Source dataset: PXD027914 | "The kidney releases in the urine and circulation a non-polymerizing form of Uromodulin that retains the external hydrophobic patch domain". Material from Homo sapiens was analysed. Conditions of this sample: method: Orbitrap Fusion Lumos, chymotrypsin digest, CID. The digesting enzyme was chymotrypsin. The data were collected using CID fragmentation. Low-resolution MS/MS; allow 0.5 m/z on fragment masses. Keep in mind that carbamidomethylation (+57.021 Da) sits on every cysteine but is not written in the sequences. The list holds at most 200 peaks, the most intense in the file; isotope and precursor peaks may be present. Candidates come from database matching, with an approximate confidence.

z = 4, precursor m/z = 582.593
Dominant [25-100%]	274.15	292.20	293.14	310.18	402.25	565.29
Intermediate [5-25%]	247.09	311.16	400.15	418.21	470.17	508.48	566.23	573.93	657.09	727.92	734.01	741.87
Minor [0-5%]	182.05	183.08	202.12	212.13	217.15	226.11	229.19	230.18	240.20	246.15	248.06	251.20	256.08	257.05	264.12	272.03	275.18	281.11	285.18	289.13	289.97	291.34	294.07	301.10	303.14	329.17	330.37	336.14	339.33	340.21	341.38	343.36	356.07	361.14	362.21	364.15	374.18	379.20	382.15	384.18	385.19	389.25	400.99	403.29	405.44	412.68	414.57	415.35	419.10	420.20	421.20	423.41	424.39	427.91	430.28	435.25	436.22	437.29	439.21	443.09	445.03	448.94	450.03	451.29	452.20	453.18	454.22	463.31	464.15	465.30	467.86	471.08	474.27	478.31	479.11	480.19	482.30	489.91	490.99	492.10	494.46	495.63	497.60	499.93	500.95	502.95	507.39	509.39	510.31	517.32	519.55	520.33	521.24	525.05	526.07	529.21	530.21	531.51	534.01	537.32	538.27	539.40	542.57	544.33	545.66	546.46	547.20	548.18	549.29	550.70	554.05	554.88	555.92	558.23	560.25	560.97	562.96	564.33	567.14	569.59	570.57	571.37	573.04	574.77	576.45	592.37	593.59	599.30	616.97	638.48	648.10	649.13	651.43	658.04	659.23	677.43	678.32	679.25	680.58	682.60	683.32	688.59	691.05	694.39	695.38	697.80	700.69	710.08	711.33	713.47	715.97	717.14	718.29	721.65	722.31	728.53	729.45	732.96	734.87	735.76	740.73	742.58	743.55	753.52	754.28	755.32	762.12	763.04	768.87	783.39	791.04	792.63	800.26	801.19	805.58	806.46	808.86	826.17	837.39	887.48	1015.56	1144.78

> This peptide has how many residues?
The peptide has 21 residues.

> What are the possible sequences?
KCKVSNKGLPAPIEKTISKTK
Estimated confidence: 99%
Next best: none

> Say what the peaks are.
[(289.13, "b(2)"), (423.41, "b(7)(2+)"), (470.17, "y(13)-H2O(3+)"), (657.09, "y(12)(2+)"), (677.43, "y(6)"), (678.32, "y(6) isotope"), (734.01, "y(20)(3+)"), (741.87, "y(14)(2+)"), (762.12, "b(14)(2+)")]

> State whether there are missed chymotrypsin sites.
Count: 0.

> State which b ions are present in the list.
b2, b7 and b14.

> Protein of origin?
Immunoglobulin heavy constant gamma 2 (IGHG2, P01859), residues 199 to 219.

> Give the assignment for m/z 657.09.
Ion: y(12)(2+). m/z: 657.09. Corresponds to the last 12 residues (PAPIEKTISKTK), charge 2+.